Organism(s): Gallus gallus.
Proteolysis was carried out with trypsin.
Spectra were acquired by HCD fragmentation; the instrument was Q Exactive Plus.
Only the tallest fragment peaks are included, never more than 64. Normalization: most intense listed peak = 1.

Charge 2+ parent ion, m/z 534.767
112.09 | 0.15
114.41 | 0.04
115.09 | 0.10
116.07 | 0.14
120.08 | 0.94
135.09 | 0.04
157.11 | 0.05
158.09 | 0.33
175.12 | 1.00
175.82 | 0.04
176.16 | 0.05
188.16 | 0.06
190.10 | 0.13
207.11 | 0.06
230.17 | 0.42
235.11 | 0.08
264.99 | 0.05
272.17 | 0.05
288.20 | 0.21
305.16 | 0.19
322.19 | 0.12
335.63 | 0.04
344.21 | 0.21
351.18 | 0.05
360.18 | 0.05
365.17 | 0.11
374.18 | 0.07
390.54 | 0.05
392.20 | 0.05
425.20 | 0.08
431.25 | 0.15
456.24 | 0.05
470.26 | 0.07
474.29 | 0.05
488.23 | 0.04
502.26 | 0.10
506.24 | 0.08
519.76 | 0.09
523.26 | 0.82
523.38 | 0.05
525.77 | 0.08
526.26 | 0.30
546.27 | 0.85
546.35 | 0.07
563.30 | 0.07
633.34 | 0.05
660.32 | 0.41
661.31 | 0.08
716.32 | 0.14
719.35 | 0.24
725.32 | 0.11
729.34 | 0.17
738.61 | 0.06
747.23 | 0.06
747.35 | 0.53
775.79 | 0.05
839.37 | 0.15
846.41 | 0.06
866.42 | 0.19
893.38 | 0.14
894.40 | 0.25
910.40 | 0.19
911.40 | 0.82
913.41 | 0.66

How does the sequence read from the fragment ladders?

Precursor m/z 534.767, charge 2+, neutral mass 1067.519 Da.

y series, read from the C-terminus, beginning at water plus a proton (19.018):
y1 175.12: +156.10 = R
y2 322.19: +147.07 = F
y4 523.26: +201.07 = a gap that may be N + S (this step gives no order)
y6 725.32: +202.06 = a gap that may be A + M, or D + S (this step gives no order)
The last y ion falls 343.21 short of MH+, which corresponds to N with the terminal +229.16

Reading from the N-terminal end, the b series starts at a proton (1.007):
b1 344.21: +343.20 = N with the terminal +229.16
b2 431.25: +87.04 = S
b3 546.27: +115.02 = D
b4 660.32: +114.05 = N
b5 747.35: +87.03 = S
Final b -> MH+ less water: 303.17 = a gap that may be F + R (this step gives no order)

The matching sequence is (tmt)-NSDNSFR, which has a calculated mass of 1067.520 Da.

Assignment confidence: secure, 99%
Annotated peaks: y1 (175.12), y2 (322.19), y4 (523.26), y6 (725.32), b1 (344.21), b2 (431.25), b3 (546.27), b4 (660.32), b5 (747.35), y1-18 (157.11), y1-17 (158.09), y2-17 (305.16), y3-17 (392.20), y4-17 (506.24), b5-18 (729.34), a5 (719.35), precursor-18^2 (525.77), precursor-17^2 (526.26), internal SF-28 (207.11), internal SF (235.11), imm(R-17) (112.09), imm(F) (120.08), tag ion (230.17)